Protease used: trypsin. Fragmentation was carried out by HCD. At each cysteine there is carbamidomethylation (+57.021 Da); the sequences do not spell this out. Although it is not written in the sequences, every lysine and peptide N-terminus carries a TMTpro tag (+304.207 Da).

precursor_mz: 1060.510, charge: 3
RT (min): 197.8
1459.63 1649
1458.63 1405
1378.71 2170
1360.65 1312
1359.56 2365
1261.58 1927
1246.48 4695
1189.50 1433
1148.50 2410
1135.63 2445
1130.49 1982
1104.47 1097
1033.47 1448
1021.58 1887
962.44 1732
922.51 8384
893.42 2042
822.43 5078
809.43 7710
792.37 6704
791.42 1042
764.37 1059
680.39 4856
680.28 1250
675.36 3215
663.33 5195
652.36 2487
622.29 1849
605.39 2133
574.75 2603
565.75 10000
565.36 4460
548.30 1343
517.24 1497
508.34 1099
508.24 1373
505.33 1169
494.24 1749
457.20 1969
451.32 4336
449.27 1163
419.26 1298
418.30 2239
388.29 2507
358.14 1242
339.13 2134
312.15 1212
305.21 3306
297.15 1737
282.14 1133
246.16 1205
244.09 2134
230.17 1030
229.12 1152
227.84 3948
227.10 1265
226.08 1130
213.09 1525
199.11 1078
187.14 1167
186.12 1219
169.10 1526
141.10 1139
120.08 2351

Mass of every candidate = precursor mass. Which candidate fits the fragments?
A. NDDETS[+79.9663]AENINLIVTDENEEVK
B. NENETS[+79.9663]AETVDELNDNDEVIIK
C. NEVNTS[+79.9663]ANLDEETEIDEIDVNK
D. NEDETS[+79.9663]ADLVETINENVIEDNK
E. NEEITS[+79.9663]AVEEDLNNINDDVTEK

D, that is, NEDETS[+79.9663]ADLVETINENVIEDNK. The matched b and y ions number 4 for A, 5 for B, 6 for C, 16 for D and 3 for E.

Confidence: 0.98
Peak identities: 226.08 (internal-NE-H2O), 229.12 (internal-DL), 244.09 (internal-NE), 305.21 (tag ion), 358.14 (internal-NEN), 419.26 (b1), 451.32 (y1), 457.20 (internal-NENV), 548.30 (b2), 565.36 (y2), 663.33 (b3), 680.39 (y3), 764.37 (a4), 791.42 (y4-H2O), 792.37 (b4), 809.43 (y4), 893.42 (b5), 922.51 (y5), 962.44 (b6-H3PO4), 1021.58 (y6), 1033.47 (b7-H3PO4), 1135.63 (y7), 1148.50 (b8-H3PO4), 1246.48 (b8), 1261.58 (b9-H3PO4), 1359.56 (b9), 1360.65 (b10-H3PO4), 1378.71 (y9), 1458.63 (b10), 1459.63 (b10 iso1)